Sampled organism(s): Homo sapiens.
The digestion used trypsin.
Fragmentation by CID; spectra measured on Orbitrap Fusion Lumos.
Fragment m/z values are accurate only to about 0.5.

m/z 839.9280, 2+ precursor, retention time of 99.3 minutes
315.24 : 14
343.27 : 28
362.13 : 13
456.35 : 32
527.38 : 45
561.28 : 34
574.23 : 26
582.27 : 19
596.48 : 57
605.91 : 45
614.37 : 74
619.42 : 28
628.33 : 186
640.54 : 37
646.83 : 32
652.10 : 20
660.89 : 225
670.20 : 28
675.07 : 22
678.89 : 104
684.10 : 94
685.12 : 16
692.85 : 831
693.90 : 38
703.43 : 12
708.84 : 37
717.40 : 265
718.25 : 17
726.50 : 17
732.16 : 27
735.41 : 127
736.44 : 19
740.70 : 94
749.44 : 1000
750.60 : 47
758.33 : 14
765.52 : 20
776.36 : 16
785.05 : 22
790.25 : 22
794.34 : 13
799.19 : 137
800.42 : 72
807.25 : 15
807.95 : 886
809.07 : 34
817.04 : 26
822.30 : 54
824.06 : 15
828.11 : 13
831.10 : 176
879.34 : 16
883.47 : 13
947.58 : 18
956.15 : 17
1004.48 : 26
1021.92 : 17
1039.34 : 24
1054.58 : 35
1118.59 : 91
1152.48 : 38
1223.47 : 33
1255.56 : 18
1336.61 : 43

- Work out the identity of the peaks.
  749.44 b11^2+, 692.85 b10^2+, 628.33 b9^2+, 831.10 precursor-H2O^2+, 1118.59 b8, 527.38 b3, 1336.61 y11, 1152.48 y9, 640.54 b4, 561.28 y4, 1223.47 y10, 456.35 b2, 343.27 b1, 1004.48 b7, 1039.34 y8

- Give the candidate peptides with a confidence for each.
  (tmt)-ILALC(cam)M(ox)GNHELY 99%